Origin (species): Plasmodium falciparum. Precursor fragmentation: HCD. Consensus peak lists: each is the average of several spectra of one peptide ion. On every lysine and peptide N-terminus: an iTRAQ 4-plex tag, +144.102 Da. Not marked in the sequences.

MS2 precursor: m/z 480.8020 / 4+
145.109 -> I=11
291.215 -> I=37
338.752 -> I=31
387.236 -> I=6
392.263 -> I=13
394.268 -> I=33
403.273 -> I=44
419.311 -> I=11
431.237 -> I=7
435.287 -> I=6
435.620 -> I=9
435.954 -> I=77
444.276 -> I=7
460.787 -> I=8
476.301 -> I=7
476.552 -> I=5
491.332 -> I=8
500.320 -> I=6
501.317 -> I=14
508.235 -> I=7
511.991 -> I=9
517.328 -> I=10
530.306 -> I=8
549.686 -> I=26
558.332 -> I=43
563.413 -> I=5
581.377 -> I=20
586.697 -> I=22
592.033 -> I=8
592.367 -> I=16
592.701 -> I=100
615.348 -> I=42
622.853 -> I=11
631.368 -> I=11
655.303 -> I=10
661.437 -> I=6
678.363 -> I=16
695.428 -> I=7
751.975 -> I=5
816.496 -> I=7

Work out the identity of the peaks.
291.22  y1
563.41  y2
338.75  y3++
403.27  y4++
460.79  y5++
517.33  y6++
435.95  y7+++
511.99  y9+++
549.69  y10+++
387.24  b2
500.32  b3
615.35  b4
444.28  b5++
558.33  b7++
622.85  b8++
394.27  y4-H2O++
476.30  parent-H2O++++
501.32  int. LDK
145.11  cleaved tag
476.55  parent-H2O++++ iso1

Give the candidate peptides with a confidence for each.
ELLDKLDELKK
Certainty: secure
Competing matches: n/a

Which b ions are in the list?
b2, b3, b4, b5, b7 and b8.

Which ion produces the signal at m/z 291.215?
At m/z 291.215: y1, corresponding to the last residue (K), charge 1+.

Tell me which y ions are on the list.
y1, y2, y3, y4, y5, y6, y7, y9 and y10.